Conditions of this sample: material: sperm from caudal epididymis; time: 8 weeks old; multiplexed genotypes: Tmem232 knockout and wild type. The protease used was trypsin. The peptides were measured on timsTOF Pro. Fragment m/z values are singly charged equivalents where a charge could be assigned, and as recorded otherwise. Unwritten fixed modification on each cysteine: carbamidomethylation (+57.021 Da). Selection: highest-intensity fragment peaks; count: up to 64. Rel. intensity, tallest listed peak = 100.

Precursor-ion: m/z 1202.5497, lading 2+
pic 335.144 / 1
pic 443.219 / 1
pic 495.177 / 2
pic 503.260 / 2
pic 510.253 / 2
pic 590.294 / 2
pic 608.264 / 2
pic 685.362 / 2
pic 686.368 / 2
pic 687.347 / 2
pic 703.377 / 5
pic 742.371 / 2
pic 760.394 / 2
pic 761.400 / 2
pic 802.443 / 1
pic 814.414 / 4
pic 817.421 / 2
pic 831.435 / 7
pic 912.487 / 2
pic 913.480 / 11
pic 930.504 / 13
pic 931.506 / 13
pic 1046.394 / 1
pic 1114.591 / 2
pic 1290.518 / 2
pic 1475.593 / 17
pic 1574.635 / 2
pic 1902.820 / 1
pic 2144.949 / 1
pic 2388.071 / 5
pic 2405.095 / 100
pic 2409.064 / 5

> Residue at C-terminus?
Arginine, written R.

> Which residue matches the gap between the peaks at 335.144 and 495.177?
gap=160.033; residue=cysteine (C) with carbamidomethylation; residue mass=160.031

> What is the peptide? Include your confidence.
FLQNSLGAVPSPFDCYLCCR, 0.99

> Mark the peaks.
335.144 [y2]; 495.177 [y3]; 608.264 [y4]; 1046.394 [y7]; 1290.518 [y9]; 503.260 [b4]; 590.294 [b5]; 703.377 [b6]; 760.394 [b7]; 831.435 [b8]; 930.504 [b9]; 1114.591 [b11]; 685.362 [b6-H2O]; 814.414 [b8-NH3]; 912.487 [b9-H2O]; 913.480 [b9-NH3]; 931.506 [b9 isotope]

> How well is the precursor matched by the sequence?
Error in ppm: +1.6 (calculated m/z 1202.5478).